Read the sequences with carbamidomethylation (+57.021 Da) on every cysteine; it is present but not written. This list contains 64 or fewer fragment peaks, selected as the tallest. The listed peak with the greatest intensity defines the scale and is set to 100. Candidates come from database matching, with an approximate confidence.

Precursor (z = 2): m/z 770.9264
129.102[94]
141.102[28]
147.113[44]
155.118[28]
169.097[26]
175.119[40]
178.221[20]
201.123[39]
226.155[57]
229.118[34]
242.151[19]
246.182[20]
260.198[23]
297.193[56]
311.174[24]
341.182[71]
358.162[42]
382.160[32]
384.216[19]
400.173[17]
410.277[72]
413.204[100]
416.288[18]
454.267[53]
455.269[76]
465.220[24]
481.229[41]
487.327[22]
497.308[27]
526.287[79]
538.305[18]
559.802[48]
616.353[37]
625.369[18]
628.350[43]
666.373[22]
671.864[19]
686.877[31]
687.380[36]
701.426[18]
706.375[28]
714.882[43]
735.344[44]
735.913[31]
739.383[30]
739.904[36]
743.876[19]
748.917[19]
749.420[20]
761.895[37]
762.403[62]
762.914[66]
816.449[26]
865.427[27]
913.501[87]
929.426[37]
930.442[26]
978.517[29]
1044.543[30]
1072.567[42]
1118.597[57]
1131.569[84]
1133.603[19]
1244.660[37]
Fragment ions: 147.113 -> y(1), 260.198 -> y(2), 487.327 -> y(4), 701.426 -> y(6), 816.449 -> y(7), 913.501 -> y(8), 1044.543 -> y(9), 1131.569 -> y(10), 1244.660 -> y(11), 686.877 -> y(12)++, 169.097 -> b(2), 297.193 -> b(3), 410.277 -> b(4), 497.308 -> b(5), 628.350 -> b(6), 129.102 -> y(1)-H2O, 141.102 -> a(2), 687.380 -> y(12)++ 13C
Potential peptides:
1) APKISMPDVDLNLK	0.99
Chemical formula: C68H117N17O21S
Explained intensity: 32%
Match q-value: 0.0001
Measured neutral mass: 1539.838 Da
Order not fixed by the main ion series: A1-P2, V9-D10, L11-N12

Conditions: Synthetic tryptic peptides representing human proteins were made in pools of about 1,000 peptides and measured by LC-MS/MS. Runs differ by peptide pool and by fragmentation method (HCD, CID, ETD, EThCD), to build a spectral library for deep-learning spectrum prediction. Synthetic tryptic peptide pools, 1 h LC gradient, Orbitrap Fusion Lumos, DDA with HCD, ion trap CID, ETD fragmentation methods. Conditions of this sample: run type: standard; material: synthetic tryptic peptide pool. The spectra were recorded with HCD fragmentation. No biological sample was used; the peptides were synthesised.